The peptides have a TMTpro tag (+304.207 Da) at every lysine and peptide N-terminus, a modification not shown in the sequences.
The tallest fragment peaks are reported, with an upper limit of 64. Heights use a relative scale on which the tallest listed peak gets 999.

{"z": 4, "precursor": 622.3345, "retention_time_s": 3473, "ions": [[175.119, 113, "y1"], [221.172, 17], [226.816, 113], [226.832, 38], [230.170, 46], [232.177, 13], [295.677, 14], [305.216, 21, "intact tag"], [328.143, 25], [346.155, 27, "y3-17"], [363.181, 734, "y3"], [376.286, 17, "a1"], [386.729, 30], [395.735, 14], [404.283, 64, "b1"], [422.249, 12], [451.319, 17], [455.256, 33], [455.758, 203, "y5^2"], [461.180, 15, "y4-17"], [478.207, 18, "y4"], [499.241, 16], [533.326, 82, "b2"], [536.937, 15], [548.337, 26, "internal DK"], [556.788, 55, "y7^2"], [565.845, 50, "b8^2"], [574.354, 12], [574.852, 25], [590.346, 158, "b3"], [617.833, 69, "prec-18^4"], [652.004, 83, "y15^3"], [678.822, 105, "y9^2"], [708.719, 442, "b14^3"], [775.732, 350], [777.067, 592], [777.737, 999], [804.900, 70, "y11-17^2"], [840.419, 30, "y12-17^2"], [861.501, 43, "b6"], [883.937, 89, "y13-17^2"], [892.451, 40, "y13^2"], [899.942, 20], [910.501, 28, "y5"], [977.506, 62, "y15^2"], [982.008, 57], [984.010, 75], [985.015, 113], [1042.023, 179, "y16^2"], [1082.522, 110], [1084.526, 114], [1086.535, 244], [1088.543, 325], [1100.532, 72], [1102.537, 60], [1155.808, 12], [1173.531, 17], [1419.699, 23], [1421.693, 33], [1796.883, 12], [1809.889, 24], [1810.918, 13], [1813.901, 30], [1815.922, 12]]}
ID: VEGISALRDESDKDGMR
How sure: 99%
Modifications: only the fixed ones
Matched intensity: 43%
Bonds covered: 11 of 16
Precursor neutral mass: 2485.309 Da
Order taken from the database: S5-A6, L7-R8, D9-E10, S11-D12, G15-M16

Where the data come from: Protease: trypsin. These spectra were measured on Orbitrap Fusion Lumos.